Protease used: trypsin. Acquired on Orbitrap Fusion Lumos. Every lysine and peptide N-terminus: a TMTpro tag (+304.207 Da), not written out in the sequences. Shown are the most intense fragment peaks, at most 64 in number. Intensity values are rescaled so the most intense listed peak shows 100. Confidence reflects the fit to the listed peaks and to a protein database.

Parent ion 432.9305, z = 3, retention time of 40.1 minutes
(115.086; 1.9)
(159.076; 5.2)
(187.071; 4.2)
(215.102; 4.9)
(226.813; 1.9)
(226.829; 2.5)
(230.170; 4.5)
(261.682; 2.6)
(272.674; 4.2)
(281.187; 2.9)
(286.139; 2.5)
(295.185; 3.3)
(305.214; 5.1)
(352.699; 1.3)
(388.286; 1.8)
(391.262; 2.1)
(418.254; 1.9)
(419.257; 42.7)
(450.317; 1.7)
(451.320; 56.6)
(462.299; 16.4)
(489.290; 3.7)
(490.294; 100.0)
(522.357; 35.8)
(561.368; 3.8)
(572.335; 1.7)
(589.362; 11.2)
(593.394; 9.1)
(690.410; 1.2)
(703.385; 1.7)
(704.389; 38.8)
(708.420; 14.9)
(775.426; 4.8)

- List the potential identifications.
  {"NAVDAAK": "almost certain, 99%"}

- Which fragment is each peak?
  159.076	int DA-CO
187.071	int DA
215.102	int VD
261.682	y2 2+
286.139	int AVD
305.214	cleaved tag
391.262	a1
419.257	b1
451.320	y1
462.299	a2
490.294	b2
522.357	y2
561.368	a3
572.335	b3-NH3
589.362	b3
593.394	y3
690.410	y4-H2O
704.389	b4
708.420	y4
775.426	b5

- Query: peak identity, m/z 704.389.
  The ion observed at m/z 704.389 is b4. It represents the first 4 residues (NAVD), charge 1+.

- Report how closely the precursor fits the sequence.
  Taking 432.9304 as the calculated m/z, the error equals +0.2 ppm.